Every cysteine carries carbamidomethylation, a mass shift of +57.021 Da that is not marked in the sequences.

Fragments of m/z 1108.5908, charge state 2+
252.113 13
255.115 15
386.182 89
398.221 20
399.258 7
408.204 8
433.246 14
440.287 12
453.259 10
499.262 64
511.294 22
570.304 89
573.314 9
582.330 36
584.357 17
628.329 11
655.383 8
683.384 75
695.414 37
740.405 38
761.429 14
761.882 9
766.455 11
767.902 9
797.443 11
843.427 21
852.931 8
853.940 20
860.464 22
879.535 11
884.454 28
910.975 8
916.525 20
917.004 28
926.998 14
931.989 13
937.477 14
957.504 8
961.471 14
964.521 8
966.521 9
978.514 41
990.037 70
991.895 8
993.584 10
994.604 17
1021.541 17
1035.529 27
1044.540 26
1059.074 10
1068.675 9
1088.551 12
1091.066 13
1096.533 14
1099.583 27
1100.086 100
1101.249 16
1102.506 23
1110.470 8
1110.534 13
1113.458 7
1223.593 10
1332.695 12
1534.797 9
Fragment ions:
| m/z | ion |
|---|---|
| 398.22 | y3 |
| 511.29 | y4 |
| 582.33 | y5 |
| 695.41 | y6 |
| 766.46 | y7 |
| 879.54 | y8 |
| 993.58 | y9 |
| 1332.70 | y12 |
| 386.18 | b3 |
| 499.26 | b4 |
| 570.30 | b5 |
| 683.38 | b6 |
| 740.41 | b7 |
| 797.44 | b8 |
| 884.45 | b9 |
| 1223.59 | b12 |
| 978.51 | b19^2 |
| 1035.53 | b20^2 |
| 937.48 | b10-H2O |
| 1099.58 | p-H2O^2 |
| 1100.09 | p-NH3^2 |
Ranked matches:
1) THFIAIGGSAMHNLALALHNK, probability 98%
Calculated monoisotopic mass: 2215.1684 Da
Share of listed intensity explained: 55%
Bond coverage: 16 of 20
Measured neutral mass: 2215.167 Da

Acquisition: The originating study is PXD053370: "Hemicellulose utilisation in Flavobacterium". Source species: Flavobacterium sp. F52. Conditions of this sample: material: whole cells; medium: minimal A medium with glucose. Enzyme used for proteolysis: trypsin. The mass spectrometer used for acquisition was Orbitrap Fusion.